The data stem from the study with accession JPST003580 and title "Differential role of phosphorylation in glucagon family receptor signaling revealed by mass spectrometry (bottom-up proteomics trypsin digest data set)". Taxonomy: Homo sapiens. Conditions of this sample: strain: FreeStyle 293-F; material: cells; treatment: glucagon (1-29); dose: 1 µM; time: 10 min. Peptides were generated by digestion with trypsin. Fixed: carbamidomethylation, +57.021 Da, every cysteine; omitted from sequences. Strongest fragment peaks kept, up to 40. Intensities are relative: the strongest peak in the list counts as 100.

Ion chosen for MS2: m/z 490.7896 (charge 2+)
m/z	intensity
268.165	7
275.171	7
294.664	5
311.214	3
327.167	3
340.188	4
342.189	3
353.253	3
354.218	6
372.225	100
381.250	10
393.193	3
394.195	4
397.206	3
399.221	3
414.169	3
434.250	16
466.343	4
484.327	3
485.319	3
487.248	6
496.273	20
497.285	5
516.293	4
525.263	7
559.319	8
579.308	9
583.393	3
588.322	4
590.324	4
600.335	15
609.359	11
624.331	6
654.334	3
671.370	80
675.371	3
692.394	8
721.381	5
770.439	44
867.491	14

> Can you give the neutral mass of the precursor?
In daltons, 979.565, from (m/z − 1.00728) × 2.

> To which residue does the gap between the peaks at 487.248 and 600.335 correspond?
The residue mass of leucine or isoleucine (L/I) is 113.084, which matches the gap of 113.087.

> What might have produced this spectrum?
1) LPVALDPGAK - 0.99

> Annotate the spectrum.
int. PVA: 268.165
y3: 275.171
a4: 353.253
y4: 372.225
b4: 381.250
int. ALDP: 397.206
int. VALD: 399.221
y9++: 434.250
y5: 487.248
int. PVALD: 496.273
y6: 600.335
b6: 609.359
y7: 671.370
y8: 770.439
y9: 867.491